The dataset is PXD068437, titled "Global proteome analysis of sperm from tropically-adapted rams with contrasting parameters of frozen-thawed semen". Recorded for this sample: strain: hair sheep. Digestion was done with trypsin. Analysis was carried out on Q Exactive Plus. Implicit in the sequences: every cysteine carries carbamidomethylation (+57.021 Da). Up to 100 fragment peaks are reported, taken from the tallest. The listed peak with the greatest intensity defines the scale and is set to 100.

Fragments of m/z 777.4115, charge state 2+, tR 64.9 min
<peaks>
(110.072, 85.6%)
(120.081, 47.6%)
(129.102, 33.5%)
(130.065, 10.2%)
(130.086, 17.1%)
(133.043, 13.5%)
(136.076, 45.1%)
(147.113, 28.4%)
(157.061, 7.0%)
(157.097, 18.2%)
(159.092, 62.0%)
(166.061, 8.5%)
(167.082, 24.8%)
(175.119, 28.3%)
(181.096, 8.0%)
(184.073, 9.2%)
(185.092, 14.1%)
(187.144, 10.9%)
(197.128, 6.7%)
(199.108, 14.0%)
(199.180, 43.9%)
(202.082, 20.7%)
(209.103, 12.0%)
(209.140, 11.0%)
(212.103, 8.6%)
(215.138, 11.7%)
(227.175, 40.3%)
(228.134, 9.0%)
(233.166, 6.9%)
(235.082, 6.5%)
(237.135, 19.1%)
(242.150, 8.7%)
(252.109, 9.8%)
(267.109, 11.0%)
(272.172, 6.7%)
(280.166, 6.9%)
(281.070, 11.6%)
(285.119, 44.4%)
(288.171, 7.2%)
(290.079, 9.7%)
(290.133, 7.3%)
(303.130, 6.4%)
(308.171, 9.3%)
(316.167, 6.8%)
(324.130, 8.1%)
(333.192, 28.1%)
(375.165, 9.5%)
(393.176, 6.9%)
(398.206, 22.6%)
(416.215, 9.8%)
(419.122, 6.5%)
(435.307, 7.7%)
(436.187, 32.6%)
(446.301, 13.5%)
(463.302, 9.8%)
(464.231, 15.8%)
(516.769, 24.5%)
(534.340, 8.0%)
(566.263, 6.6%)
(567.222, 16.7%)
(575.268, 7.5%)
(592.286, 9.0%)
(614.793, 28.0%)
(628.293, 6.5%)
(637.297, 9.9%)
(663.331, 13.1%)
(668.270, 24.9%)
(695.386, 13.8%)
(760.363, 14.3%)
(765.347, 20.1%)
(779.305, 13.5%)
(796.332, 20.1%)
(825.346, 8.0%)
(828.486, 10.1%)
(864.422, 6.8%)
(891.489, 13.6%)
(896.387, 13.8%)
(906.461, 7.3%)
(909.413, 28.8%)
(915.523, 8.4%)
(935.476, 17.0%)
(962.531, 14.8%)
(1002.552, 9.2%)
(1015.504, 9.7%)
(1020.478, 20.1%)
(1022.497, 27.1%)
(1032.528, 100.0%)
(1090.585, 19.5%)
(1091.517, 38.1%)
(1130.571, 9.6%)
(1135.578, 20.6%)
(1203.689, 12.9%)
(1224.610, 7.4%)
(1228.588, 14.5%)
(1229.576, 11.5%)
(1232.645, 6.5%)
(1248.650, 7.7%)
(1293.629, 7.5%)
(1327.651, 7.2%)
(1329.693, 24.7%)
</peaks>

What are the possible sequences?
LIVHADELAQMWK [99%]

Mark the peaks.
147.113 -> y1, 333.192 -> y2, 464.231 -> y3, 592.286 -> y4, 663.331 -> y5, 1020.478 -> y8, 1091.517 -> y9, 1228.588 -> y10, 614.793 -> y10^2, 1327.651 -> y11, 227.175 -> b2, 463.302 -> b4, 534.340 -> b5, 891.489 -> b8, 962.531 -> b9, 1090.585 -> b10, 129.102 -> y1-H2O, 130.086 -> y1-NH3, 316.167 -> y2-NH3, 575.268 -> y4-NH3, 199.180 -> a2, 435.307 -> a4, 308.171 -> int. VHA, 324.130 -> int. HAD, 110.072 -> H immonium, 159.092 -> W immonium
Apparently also in the isolation window: NSTLLLIQTMCEK (2+), giving 202.082 -> b2, 303.130 -> b3, 416.215 -> b4, 436.187 -> y3, 567.222 -> y4, 668.270 -> y5, 796.332 -> y6, 909.413 -> y7, 1022.497 -> y8, 1135.578 -> y9